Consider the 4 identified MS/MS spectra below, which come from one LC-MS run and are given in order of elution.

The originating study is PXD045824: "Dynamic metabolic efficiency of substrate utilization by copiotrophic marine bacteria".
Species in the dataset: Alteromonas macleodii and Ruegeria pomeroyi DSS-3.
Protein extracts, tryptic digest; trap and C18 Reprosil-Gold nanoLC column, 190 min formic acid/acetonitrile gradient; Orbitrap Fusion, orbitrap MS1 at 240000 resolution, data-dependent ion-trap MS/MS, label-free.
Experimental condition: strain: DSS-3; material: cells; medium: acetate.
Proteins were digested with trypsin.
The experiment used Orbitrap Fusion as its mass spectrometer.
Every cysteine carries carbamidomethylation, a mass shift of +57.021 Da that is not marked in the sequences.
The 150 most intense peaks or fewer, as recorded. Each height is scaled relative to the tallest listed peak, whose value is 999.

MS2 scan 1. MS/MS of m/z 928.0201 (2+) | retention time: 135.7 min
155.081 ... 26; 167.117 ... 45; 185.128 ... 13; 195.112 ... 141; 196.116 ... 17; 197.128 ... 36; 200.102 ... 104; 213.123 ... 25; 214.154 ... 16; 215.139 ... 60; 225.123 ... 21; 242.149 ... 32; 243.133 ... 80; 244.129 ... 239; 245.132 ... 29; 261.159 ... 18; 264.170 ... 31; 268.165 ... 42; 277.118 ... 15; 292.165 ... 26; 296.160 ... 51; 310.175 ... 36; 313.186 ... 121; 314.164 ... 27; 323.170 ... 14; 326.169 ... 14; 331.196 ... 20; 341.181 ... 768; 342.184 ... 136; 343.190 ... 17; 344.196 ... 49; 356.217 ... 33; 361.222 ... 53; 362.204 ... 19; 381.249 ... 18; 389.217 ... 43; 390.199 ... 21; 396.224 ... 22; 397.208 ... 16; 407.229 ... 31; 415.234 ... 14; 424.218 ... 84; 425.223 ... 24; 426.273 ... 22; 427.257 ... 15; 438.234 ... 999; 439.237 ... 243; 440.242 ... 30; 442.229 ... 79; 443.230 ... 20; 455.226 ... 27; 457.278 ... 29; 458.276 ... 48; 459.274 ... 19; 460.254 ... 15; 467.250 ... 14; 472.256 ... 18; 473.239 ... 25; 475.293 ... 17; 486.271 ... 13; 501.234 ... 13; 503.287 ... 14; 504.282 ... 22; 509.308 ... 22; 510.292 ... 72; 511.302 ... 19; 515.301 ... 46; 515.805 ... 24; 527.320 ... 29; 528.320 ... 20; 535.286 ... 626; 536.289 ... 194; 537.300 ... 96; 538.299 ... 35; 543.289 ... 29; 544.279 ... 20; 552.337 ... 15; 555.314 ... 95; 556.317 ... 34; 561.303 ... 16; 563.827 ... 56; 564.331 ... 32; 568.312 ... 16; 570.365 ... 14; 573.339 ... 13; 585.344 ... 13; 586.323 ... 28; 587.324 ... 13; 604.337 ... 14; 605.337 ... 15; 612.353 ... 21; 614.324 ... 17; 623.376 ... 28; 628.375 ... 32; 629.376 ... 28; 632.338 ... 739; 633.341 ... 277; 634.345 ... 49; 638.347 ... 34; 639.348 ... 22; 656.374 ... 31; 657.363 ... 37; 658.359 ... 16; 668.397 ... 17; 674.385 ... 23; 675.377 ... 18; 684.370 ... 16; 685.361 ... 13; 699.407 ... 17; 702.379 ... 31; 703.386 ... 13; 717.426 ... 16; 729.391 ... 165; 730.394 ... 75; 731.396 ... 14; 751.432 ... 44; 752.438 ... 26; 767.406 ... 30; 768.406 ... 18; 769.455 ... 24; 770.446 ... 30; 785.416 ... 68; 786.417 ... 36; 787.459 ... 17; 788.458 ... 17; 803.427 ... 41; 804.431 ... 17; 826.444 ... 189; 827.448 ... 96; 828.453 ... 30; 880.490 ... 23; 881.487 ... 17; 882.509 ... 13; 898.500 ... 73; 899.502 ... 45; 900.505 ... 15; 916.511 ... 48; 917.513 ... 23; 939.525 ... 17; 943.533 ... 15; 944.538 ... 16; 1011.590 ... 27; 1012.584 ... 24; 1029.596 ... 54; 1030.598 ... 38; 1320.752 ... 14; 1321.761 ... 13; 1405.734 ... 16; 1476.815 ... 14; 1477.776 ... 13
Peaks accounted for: 244.129 [y3]; 341.181 [y4]; 438.234 [y5]; 535.286 [y6]; 632.338 [y7]; 729.391 [y8]; 826.444 [y9]; 939.525 [y10]; 243.133 [b2]; 442.229 [b4]; 555.314 [b5]; 702.379 [b6]; 803.427 [b7]; 916.511 [b8]; 1029.596 [b9]; 1320.752 [b12]; 323.170 [y4-H2O]; 225.123 [b2-H2O]; 296.160 [b3-H2O]; 424.218 [b4-H2O]; 537.300 [b5-H2O]; 684.370 [b6-H2O]; 785.416 [b7-H2O]; 898.500 [b8-H2O]; 1011.590 [b9-H2O]; 215.139 [a2]; 527.320 [a5]; 674.385 [a6]; 155.081 [PG internal]; 167.117 [PP-CO internal]; 185.128 [LA internal]; 195.112 [PP internal]; 200.102 [AQ internal]; 214.154 [QL-CO internal]; 242.149 [QL internal]; 261.159 [LF internal]; 292.165 [PPP internal]; 313.186 [LAQ internal]; 344.196 [LFT-H2O internal]; 362.204 [LFT internal]; 389.217 [QLF internal]; 426.273 [LAQL internal]; 460.254 [AQLF internal]; 475.293 [LFTI internal]; 486.271 [PPPPP internal]; 543.289 [PPPPPG internal]; 196.116 [PP internal 13C]; 245.132 [y3 13C]; 342.184 [y4 13C]; 343.190 [y4 13C2]; 425.223 [b4-H2O 13C]; 439.237 [y5 13C]; 440.242 [y5 13C2]; 443.230 [b4 13C]; 528.320 [a5 13C]; 536.289 [y6 13C]; 538.299 [b5-H2O 13C]; 556.317 [b5 13C]; 633.341 [y7 13C]; 634.345 [y7 13C2]; 703.386 [b6 13C]; 730.394 [y8 13C]; 731.396 [y8 13C2]; 786.417 [b7-H2O 13C]; 804.431 [b7 13C]; 827.448 [y9 13C]; 828.453 [y9 13C2]; 899.502 [b8-H2O 13C]; 900.505 [b8-H2O 13C2]; 917.513 [b8 13C]; 1030.598 [b9 13C]; 1321.761 [b12 13C]
Leading candidate: ELAQLFTILPPPPPPPGA
How sure: 0.99
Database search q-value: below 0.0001; Precursor neutral mass: 1854.026 Da

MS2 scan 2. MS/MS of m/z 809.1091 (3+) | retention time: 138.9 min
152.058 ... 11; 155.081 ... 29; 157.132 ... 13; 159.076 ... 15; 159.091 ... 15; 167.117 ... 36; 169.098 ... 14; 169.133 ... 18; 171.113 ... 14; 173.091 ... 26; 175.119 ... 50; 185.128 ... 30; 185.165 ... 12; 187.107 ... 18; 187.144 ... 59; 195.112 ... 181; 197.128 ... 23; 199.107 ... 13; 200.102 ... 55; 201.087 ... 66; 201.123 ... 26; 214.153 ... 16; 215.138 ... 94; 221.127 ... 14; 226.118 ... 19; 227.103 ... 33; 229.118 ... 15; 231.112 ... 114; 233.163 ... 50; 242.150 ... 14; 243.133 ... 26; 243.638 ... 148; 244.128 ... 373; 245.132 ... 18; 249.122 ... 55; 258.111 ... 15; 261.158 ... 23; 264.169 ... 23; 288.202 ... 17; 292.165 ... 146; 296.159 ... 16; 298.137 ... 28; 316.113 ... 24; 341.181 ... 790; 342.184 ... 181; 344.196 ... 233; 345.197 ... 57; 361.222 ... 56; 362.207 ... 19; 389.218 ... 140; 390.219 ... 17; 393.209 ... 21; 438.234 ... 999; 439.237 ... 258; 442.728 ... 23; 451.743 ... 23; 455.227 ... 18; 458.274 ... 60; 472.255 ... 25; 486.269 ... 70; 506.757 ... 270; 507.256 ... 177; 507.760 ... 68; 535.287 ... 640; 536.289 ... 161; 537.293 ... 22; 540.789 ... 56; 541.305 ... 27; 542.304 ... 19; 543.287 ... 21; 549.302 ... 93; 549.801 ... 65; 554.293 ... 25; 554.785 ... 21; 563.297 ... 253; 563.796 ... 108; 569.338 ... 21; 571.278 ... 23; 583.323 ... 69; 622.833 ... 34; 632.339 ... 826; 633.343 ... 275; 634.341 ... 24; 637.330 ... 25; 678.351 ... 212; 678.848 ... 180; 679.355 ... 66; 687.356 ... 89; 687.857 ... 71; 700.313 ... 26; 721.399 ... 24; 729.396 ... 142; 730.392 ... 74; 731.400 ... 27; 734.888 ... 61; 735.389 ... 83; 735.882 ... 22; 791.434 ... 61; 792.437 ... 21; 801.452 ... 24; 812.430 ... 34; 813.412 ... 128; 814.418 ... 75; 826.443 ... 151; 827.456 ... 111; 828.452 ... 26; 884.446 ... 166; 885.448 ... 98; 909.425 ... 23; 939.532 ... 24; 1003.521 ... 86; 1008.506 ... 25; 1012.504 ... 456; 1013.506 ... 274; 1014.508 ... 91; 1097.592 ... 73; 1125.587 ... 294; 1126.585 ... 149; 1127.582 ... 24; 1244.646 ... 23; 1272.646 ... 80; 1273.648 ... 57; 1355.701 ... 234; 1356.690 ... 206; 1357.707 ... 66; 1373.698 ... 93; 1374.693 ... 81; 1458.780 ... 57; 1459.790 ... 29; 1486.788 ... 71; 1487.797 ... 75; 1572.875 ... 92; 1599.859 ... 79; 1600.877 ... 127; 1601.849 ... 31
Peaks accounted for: 244.128 [y3]; 341.181 [y4]; 438.234 [y5]; 535.287 [y6]; 632.339 [y7]; 729.396 [y8]; 826.443 [y9]; 939.532 [y10]; 201.087 [b2]; 316.113 [b3]; 571.278 [b5]; 813.412 [b7]; 884.446 [b8]; 442.728 [b8++]; 1012.504 [b9]; 506.757 [b9++]; 1125.587 [b10]; 563.297 [b10++]; 1272.646 [b11]; 1373.698 [b12]; 687.356 [b12++]; 1486.788 [b13]; 1599.859 [b14]; 226.118 [y3-H2O]; 554.293 [b10-H2O++]; 554.785 [b10-NH3++]; 1355.701 [b12-H2O]; 678.351 [b12-H2O++]; 734.888 [b13-H2O++]; 735.389 [b13-NH3++]; 791.434 [b14-H2O++]; 173.091 [a2]; 543.287 [a5]; 1097.592 [a10]; 155.081 [PG internal]; 157.132 [LA-CO internal]; 167.117 [PP-CO internal]; 185.128 [LA internal]; 187.144 [TI-CO internal]; 195.112 [PP internal]; 197.128 [TI-H2O internal]; 200.102 [AQ internal]; 214.153 [QL-CO internal]; 215.138 [TI internal]; 221.127 [FT-CO internal]; 231.112 [FT-H2O internal]; 233.163 [LF-CO internal]; 242.150 [QL internal]; 243.133 [EL internal]; 249.122 [FT internal]; 261.158 [LF internal]; 292.165 [PPP internal]; 344.196 [LFT-H2O internal]; 362.207 [LFT internal]; 389.218 [QLF internal]; 486.269 [PPPPP internal]; 583.323 [PPPPPP internal]; 245.132 [y3 13C]; 342.184 [y4 13C]; 345.197 [LFT-H2O internal 13C]; 390.219 [QLF internal 13C]; 439.237 [y5 13C]; 507.256 [b9++ 13C]; 507.760 [b9++ 13C2]; 536.289 [y6 13C]; 537.293 [y6 13C2]; 563.796 [b10++ 13C]; 633.343 [y7 13C]; 634.341 [y7 13C2]; 678.848 [b12-H2O++ 13C]; 679.355 [b12-H2O++ 13C2]; 687.857 [b12++ 13C]; 814.418 [b7 13C]; 885.448 [b8 13C]; 1013.506 [b9 13C]; 1014.508 [b9 13C2]; 1126.585 [b10 13C]; 1127.582 [b10 13C2]; 1273.648 [b11 13C]; 1374.693 [b12 13C]; 1487.797 [b13 13C]
Leading candidate: AEDVRELAQLFTILPPPPPPPGA
How sure: 0.99
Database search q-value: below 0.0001; Precursor neutral mass: 2424.305 Da

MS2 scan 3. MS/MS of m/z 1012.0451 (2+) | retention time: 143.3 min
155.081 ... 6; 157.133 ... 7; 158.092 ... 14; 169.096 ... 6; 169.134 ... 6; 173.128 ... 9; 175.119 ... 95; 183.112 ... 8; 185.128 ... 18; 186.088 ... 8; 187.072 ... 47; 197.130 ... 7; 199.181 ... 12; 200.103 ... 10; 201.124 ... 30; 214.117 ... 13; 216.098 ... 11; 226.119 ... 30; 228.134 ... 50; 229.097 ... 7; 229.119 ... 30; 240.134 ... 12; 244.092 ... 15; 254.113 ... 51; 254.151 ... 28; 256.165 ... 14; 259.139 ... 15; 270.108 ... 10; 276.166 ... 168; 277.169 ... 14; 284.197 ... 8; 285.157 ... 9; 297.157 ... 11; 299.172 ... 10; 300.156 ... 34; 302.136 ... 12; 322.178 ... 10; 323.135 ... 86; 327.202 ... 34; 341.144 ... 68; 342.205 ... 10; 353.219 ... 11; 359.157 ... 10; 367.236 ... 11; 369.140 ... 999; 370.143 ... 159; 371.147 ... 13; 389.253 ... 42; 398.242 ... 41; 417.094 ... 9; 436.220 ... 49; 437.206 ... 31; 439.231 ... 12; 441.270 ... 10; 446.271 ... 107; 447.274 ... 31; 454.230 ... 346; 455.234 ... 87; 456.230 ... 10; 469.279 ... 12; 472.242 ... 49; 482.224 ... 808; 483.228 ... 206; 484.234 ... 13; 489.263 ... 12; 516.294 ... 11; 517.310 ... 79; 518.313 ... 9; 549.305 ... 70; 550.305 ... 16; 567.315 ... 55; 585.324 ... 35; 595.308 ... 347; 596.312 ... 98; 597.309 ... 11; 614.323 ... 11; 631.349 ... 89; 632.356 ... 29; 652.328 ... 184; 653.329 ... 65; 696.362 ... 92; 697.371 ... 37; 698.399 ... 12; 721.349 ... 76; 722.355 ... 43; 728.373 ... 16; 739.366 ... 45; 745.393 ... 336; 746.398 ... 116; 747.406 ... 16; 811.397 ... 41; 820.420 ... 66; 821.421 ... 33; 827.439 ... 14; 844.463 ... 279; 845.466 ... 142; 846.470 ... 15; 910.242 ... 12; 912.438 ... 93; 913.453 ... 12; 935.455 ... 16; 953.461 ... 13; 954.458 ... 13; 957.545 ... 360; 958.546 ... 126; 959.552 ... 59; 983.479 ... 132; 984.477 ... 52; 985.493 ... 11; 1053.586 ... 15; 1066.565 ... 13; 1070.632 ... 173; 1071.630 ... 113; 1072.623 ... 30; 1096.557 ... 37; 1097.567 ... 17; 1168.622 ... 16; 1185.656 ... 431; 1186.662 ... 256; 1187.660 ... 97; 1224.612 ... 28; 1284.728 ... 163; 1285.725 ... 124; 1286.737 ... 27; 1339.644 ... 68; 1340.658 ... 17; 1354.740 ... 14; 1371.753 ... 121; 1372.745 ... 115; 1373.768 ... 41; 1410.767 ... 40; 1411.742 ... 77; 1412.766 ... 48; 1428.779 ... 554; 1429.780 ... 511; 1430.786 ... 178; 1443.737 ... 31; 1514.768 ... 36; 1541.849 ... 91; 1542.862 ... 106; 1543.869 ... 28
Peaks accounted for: 175.119 [y1]; 276.166 [y2]; 389.253 [y3]; 446.271 [y4]; 517.310 [y5]; 631.349 [y6]; 745.393 [y7]; 844.463 [y8]; 957.545 [y9]; 1070.632 [y10]; 1185.656 [y11]; 1284.728 [y12]; 1371.753 [y13]; 1428.779 [y14]; 1541.849 [y15]; 254.113 [b3]; 369.140 [b4]; 482.224 [b5]; 595.308 [b6]; 652.328 [b7]; 739.366 [b8]; 953.461 [b10]; 158.092 [y1-NH3]; 259.139 [y2-NH3]; 614.323 [y6-NH3]; 728.373 [y7-NH3]; 827.439 [y8-NH3]; 1168.622 [y11-NH3]; 1354.740 [y13-NH3]; 1410.767 [y14-H2O]; 1411.742 [y14-NH3]; 721.349 [b8-H2O]; 820.420 [b9-H2O]; 935.455 [b10-H2O]; 155.081 [a2]; 226.119 [a3]; 341.144 [a4]; 454.230 [a5]; 567.315 [a6]; 186.088 [NA internal]; 187.072 [AD internal]; 201.124 [DL-CO internal]; 214.117 [VN internal]; 229.119 [DL internal]; 284.197 [LLG internal]; 300.156 [ADL internal]; 302.136 [SVD internal]; 327.202 [LVN internal]; 342.205 [DLL internal]; 359.157 [GSVD internal]; 441.270 [VDIL internal]; 277.169 [y2 13C]; 370.143 [b4 13C]; 371.147 [b4 13C2]; 447.274 [y4 13C]; 455.234 [a5 13C]; 483.228 [b5 13C]; 484.234 [b5 13C2]; 518.313 [y5 13C]; 596.312 [b6 13C]; 632.356 [y6 13C]; 653.329 [b7 13C]; 722.355 [b8-H2O 13C]; 746.398 [y7 13C]; 747.406 [y7 13C2]; 821.421 [b9-H2O 13C]; 845.466 [y8 13C]; 846.470 [y8 13C2]; 954.458 [b10 13C]; 958.546 [y9 13C]; 959.552 [y9 13C2]; 1071.630 [y10 13C]; 1186.662 [y11 13C]; 1187.660 [y11 13C2]; 1285.725 [y12 13C]; 1286.737 [y12 13C2]; 1372.745 [y13 13C]; 1429.780 [y14 13C]; 1430.786 [y14 13C2]; 1542.862 [y15 13C]; 1543.869 [y15 13C2]
Leading candidate: [Gln->pyro-Glu]-QAADLLGSVDILVNNAGITR
How sure: 0.99
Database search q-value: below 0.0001; Precursor neutral mass: 2022.076 Da

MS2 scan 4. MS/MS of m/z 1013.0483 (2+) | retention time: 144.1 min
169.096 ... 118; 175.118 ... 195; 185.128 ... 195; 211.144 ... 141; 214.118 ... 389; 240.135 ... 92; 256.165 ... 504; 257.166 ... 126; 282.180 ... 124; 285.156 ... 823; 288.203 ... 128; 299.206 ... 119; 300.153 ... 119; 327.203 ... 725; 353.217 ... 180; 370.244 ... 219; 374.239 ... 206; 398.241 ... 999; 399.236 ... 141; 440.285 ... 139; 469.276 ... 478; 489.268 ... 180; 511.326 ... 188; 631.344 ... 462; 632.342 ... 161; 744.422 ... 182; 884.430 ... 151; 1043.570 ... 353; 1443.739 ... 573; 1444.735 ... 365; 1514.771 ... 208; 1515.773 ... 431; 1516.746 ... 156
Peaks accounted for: 374.239 [y4]; 489.268 [y5]; 631.344 [y7]; 744.422 [y8]; 1043.570 [y11]; 1443.739 [y15]; 1514.771 [y16]; 185.128 [b2]; 256.165 [b3]; 327.203 [b4]; 398.241 [b5]; 511.326 [b6]; 299.206 [a4]; 370.244 [a5]; 214.118 [AAA internal]; 285.156 [AAAA internal]; 257.166 [b3 13C]; 632.342 [y7 13C]; 1444.735 [y15 13C]
Leading candidate: IAAAALAADDVDALLAADLGGK
How sure: 0.99
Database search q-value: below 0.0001; Precursor neutral mass: 2024.082 Da